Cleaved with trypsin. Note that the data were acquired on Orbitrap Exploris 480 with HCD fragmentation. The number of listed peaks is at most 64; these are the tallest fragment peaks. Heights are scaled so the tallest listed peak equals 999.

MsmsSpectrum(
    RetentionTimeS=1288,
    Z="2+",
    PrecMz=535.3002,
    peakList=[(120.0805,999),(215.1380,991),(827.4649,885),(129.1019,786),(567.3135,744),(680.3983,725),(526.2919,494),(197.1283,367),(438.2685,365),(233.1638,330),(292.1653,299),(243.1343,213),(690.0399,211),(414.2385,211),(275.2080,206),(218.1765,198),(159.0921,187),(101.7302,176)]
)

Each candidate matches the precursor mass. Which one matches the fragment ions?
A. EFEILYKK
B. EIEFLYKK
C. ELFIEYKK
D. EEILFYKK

C; ELFIEYKK.

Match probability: 99%
Matched peaks:
120.0805 imm. F
129.1019 y1-H2O
215.1380 a2
243.1343 b2
275.2080 y2
292.1653 internal YK
414.2385 y6^2
438.2685 y3
526.2919 prec-H2O^2
567.3135 y4
680.3983 y5
827.4649 y6